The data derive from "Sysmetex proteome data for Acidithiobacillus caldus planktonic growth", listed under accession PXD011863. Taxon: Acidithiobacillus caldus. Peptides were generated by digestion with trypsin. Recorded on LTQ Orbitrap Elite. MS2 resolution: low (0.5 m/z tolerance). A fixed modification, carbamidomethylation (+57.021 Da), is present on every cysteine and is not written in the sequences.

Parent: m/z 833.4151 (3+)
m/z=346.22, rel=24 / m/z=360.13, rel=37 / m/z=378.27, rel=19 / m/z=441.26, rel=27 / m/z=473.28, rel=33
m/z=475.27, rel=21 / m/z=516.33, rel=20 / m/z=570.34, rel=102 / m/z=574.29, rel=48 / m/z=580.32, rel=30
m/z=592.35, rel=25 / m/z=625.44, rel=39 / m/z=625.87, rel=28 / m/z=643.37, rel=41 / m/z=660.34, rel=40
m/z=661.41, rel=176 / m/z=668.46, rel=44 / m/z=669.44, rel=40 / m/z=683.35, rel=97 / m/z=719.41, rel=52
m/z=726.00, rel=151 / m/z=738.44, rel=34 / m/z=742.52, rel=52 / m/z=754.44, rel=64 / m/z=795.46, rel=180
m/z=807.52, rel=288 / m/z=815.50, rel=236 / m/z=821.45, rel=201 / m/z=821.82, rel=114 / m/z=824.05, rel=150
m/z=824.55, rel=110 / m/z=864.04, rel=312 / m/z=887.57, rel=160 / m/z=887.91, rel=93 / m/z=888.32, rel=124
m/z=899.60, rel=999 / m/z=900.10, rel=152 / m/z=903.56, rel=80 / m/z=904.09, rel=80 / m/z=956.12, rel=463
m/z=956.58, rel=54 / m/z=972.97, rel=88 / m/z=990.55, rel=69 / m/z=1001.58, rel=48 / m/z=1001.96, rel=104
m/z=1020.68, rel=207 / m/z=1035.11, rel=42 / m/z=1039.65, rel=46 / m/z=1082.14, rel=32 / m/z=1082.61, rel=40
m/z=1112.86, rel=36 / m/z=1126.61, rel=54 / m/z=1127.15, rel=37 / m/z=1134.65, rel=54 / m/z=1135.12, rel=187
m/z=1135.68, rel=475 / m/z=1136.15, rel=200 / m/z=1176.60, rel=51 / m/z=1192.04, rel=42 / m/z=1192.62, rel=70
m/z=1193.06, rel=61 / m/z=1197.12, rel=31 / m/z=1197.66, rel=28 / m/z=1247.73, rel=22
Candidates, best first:
1) EVDDEIALYEAAYAARLPMMVK	99%
Modified residues: none | Formula: C111H176N26O35S2 | Calculated mass: 2497.2233 Da | Mass error: +0.1 ppm | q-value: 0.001 | Residues the ladder does not order: E1-V2, Y13-A14, A15-K22
Explained peaks:
ion	m/z
y(8)++	473.28
b(5)-H2O or y(15)-H2O+++	570.34
y(11)++	625.87
b(12)++	660.34
y(12)++	661.41
b(6)-H2O	683.35
y(13)++	726.00
y(14)++	807.52
y(15)++	864.04
y(16)++	899.60
y(17)++	956.12
y(18)++	1020.68
y(20)++	1135.68